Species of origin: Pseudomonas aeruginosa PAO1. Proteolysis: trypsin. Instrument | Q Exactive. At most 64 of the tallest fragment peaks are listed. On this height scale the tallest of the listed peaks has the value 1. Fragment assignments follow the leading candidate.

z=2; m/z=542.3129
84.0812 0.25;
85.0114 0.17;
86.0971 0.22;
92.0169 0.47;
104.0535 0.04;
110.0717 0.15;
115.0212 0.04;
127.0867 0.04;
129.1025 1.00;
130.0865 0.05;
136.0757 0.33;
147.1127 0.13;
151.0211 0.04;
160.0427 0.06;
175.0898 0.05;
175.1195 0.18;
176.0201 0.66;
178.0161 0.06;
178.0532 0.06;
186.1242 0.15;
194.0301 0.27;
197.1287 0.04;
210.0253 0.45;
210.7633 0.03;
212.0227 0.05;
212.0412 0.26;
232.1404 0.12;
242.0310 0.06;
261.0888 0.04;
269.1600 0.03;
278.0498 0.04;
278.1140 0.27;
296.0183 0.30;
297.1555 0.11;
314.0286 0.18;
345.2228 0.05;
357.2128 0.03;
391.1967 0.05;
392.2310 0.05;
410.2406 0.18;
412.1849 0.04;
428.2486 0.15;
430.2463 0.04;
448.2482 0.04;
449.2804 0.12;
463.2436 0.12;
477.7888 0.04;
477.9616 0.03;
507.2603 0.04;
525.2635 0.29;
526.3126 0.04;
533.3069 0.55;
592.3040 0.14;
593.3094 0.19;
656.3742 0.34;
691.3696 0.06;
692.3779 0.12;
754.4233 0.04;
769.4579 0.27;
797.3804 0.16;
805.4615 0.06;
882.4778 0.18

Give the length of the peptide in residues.
A total of 10 residues.

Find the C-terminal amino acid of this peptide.
Arginine [R].

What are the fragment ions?
175.1195 (y1), 232.1404 (y2), 345.2228 (y3), 656.3742 (y6), 769.4579 (y7), 449.2804 (y8++), 477.7888 (y9++), 428.2486 (b4), 297.1555 (b3-H2O), 410.2406 (b4-H2O), 525.2635 (b5-H2O), 533.3069 (p-H2O++), 357.2128 (KLD internal), 84.0812 (imm. K-NH3), 86.0971 (imm. L/I)

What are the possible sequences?
EGKLDPVIGR
Estimated probability: 99%
Not ruled out: n/a

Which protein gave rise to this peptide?
Chaperone protein ClpB (clpB, Q9HVN5), residues 174 to 183 (shared; other genes: 1).

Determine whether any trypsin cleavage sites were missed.
Number missed: 1, directly after K3.

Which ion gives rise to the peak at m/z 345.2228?
m/z 345.2228 is labelled y3, which refers to the last 3 residues (IGR), charge 1+.